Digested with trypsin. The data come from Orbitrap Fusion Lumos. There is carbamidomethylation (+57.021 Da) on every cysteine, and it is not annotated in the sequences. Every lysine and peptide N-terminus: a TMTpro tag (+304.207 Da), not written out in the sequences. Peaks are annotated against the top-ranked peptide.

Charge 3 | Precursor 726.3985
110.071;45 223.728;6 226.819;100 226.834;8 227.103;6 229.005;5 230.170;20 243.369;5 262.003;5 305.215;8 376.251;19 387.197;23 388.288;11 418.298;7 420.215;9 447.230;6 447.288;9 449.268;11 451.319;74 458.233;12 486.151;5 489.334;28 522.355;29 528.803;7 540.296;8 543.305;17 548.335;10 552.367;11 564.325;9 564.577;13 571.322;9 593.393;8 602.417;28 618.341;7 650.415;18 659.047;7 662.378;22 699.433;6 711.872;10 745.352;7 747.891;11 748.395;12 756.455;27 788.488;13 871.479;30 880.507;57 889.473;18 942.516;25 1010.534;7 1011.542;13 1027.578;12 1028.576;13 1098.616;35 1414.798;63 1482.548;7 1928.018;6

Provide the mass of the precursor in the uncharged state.
A neutral mass of 2176.174 Da follows from (m/z − 1.00728) × 3.

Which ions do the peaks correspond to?
451.32 is y1 +K; 552.37 is y2 +T; 699.43 is y3 +F; 756.46 is y4 +G; 871.48 is y5 +N[Deamidated]; 942.52 is y6 +A; 540.30 is y7^2+ +H; 376.25 is b1 +A; 489.33 is b2 +I; 602.42 is b3 +L; 880.51 is b5 +YD; 1027.58 is b6 +F; 1098.62 is b7 +A; 618.34 is b8^2+ +H; 110.07 is imm H; 305.22 is tag ion; 1028.58 is b6 isotope

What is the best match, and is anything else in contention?
AILYDFAHAN[Deamidated]GFTK (confident, 99%)

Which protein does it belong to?
tRNA-cytidine(32) 2-sulfurtransferase (ttcA, Q6MLE7), residues 123 to 136.

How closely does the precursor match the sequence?
The calculated m/z comes out at 726.4011, for an error of -3.5 ppm.

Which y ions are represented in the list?
y1, y2, y3, y4, y5, y6 and y7.

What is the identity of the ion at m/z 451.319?
mz=451.319; ion=y1; description=the last residue (K), charge 1+